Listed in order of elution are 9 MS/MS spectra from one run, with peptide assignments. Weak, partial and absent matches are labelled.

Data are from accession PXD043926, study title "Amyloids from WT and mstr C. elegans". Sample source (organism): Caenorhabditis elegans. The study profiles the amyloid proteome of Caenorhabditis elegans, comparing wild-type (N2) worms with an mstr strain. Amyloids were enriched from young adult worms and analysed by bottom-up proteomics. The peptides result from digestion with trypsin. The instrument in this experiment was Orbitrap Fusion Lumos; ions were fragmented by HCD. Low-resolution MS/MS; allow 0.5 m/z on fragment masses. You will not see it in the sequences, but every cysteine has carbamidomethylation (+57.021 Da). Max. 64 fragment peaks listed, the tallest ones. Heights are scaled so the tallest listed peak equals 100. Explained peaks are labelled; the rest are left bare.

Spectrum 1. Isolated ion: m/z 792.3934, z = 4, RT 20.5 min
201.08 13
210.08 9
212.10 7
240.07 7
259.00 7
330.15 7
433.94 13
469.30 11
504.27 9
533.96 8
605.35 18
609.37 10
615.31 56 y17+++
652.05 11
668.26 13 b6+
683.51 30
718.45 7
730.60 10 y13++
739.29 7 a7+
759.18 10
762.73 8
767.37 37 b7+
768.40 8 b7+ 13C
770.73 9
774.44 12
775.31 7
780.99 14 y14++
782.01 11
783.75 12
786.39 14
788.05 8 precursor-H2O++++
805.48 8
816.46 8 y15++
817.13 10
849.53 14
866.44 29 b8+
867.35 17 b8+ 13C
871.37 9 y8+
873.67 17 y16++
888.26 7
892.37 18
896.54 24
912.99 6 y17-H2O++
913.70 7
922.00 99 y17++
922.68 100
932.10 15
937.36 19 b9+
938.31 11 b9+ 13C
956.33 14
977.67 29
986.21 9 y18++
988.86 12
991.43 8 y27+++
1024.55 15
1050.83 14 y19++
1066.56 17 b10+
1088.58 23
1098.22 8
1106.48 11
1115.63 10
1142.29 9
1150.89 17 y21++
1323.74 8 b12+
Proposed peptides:
1) PPTEDQVVAEEQPNATMETKVTGQGQPKR picked at isotope +1, 98%
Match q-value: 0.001 | Protein's organism: Caenorhabditis elegans | Neutral mass: 3165.544 Da (M+1 peak)

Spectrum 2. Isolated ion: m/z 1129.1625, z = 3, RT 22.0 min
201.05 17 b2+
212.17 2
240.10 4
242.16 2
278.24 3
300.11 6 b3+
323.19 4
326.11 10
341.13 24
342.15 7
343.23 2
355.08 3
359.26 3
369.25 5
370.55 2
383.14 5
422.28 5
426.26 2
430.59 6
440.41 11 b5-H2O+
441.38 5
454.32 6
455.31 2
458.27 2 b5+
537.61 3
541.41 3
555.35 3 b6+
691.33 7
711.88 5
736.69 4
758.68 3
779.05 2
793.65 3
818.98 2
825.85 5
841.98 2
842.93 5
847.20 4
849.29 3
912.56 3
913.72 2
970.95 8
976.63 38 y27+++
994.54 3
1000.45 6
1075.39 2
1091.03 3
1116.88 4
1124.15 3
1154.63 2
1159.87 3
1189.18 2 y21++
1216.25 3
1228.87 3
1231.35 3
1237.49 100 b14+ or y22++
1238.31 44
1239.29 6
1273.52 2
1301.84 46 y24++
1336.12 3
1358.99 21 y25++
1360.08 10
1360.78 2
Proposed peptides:
1) TVVSAPIDGAPGTATCSDTTTPERCSGCCQ[Deamidated]AR picked at isotope +1, 70%
2) TVVSAPIDGAPGTATCSDTTTPERCSGCCQAR picked at isotope +2, 20%
Protein's organism: Caenorhabditis elegans | Neutral mass: 3384.466 Da (M+1 peak)

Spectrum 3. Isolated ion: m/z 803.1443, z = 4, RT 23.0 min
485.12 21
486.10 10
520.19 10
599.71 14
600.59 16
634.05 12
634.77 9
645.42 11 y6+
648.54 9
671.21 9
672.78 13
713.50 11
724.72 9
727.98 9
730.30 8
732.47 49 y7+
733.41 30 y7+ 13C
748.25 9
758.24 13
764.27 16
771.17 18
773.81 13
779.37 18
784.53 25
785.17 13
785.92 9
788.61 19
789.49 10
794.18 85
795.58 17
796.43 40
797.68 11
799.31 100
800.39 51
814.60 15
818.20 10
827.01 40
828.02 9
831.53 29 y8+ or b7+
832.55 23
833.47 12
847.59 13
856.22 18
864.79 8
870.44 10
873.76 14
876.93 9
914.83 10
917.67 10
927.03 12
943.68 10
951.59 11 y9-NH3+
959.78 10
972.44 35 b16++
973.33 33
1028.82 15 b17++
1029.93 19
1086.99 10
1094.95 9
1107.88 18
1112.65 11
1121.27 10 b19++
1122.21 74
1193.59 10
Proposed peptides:
1) RNAEAECIELREQNNDLNAHVSALTGQR picked at isotope +1, 85%
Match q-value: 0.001 | Protein's organism: Caenorhabditis elegans | Neutral mass: 3208.548 Da (M+1 peak)

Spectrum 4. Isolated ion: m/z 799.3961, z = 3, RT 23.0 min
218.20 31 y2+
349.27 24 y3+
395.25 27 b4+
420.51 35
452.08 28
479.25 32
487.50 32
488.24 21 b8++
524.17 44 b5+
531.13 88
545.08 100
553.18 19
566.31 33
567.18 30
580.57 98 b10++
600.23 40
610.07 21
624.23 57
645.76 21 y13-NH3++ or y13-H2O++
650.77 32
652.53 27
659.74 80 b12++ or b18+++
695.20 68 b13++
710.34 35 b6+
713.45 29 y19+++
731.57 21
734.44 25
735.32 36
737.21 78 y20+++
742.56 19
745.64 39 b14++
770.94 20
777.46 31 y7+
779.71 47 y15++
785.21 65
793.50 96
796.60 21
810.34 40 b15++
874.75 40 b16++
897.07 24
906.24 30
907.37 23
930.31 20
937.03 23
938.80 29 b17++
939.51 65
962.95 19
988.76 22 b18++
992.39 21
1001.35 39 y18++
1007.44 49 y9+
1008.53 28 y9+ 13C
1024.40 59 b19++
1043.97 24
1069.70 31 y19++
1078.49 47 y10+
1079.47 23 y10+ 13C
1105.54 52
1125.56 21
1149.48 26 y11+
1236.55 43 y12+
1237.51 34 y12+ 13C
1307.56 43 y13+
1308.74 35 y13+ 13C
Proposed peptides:
1) SVAHEWKHLASAATEEEVAMAK picked at isotope +1, 99%
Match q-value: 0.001 | Protein's organism: Caenorhabditis elegans | Neutral mass: 2395.166 Da (M+1 peak)

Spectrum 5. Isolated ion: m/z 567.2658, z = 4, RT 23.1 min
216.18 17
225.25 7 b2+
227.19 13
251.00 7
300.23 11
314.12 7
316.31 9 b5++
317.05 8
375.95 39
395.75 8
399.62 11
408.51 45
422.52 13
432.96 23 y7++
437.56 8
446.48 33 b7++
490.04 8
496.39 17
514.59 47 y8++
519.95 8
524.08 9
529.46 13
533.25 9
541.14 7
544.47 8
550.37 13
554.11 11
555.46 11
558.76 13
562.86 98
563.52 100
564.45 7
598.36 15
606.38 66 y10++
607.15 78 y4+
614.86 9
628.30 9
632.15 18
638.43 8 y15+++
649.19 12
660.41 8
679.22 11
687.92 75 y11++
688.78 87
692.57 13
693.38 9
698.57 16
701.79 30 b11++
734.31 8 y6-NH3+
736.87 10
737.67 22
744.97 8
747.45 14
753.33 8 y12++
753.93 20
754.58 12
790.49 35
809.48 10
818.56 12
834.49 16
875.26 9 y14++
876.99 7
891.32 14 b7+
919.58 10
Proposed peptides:
1) HSKYDEMYSPYLGSFRER picked at isotope +1, 99%
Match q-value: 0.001 | Protein's organism: Caenorhabditis elegans | Neutral mass: 2265.034 Da (M+1 peak)

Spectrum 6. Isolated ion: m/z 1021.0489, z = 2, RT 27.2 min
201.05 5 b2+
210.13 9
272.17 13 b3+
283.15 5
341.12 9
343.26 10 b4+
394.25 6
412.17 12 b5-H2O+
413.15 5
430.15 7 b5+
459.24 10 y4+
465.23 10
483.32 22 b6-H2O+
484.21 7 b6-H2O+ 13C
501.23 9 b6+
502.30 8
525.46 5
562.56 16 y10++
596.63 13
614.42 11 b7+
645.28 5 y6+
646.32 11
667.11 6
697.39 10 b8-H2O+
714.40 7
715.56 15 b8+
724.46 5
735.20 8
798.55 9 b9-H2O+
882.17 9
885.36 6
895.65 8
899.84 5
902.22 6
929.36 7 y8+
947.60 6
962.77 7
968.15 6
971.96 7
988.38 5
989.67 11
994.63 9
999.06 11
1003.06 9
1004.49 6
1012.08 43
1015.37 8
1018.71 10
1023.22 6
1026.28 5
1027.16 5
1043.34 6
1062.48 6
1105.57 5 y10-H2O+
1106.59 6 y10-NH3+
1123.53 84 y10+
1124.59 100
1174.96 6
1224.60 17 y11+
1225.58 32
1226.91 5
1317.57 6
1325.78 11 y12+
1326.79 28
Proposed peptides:
1) SLAASALTTTPPFHSVGVQR picked at isotope +1, 99%
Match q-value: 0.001 | Protein's organism: Caenorhabditis elegans | Neutral mass: 2040.083 Da (M+1 peak)

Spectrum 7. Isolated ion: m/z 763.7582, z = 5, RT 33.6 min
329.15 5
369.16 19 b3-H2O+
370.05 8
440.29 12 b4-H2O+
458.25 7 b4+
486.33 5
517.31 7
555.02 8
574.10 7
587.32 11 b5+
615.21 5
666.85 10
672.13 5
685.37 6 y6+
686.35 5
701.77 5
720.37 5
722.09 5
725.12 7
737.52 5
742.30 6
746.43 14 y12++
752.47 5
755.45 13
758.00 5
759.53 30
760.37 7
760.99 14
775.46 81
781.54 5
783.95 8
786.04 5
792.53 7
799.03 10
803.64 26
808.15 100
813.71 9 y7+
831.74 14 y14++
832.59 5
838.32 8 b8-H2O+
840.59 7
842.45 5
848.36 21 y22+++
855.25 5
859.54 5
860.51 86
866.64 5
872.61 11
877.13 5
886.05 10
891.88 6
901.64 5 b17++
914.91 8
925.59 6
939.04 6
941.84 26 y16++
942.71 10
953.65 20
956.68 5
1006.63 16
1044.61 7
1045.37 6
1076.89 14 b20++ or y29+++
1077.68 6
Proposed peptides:
1) EEQAEPDGTDEAEKASNMYGIGCEEFLKALTKPR picked at isotope +1, 90%
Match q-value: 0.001 | Protein's organism: Caenorhabditis elegans | Neutral mass: 3813.755 Da (M+1 peak)

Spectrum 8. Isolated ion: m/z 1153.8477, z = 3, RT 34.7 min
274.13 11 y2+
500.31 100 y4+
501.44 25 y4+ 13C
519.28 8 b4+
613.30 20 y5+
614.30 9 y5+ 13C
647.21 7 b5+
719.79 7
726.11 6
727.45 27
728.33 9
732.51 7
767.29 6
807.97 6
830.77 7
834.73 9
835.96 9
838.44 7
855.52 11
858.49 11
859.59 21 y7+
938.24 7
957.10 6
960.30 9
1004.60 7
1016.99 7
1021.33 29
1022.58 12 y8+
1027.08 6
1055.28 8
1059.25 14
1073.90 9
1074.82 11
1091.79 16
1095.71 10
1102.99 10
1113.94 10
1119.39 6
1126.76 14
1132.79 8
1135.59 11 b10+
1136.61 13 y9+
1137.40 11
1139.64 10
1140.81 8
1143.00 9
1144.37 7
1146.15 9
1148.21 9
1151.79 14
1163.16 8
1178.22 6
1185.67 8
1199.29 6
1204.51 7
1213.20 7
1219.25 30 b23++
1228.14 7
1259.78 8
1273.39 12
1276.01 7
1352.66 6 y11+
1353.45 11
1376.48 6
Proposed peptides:
1) KINYQSTDANGGFTCFSGASSENYMN[Deamidated]LPEVR picked at isotope +1, 45%
2) KINYQSTDANGGFTCFSGASSEN[Deamidated]YMNLPEVR picked at isotope +1, 30%
3) KINYQSTDAN[Deamidated]GGFTCFSGASSENYMNLPEVR picked at isotope +1, 15%
Protein's organism: Caenorhabditis elegans | Neutral mass: 3458.521 Da (M+1 peak)

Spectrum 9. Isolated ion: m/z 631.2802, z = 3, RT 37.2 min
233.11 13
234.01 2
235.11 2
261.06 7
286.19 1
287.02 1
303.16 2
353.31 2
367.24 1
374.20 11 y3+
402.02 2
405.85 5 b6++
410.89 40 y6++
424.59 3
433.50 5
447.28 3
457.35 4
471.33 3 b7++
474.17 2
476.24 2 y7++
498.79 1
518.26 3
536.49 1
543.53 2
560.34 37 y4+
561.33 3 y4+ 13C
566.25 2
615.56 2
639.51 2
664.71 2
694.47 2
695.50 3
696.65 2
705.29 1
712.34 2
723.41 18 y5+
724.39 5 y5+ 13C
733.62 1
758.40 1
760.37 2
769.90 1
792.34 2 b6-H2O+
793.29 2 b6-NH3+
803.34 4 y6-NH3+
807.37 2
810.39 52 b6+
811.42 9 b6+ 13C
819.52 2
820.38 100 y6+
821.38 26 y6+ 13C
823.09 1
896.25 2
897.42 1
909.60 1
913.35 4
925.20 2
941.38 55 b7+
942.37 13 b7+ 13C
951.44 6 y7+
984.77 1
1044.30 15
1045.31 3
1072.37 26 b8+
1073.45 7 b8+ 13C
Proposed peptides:
1) FRDFEDMMPYWAQR, 99%
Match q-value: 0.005 | Protein's organism: Caenorhabditis elegans | Neutral mass: 1890.819 Da | Termini: one end was not made by the enzyme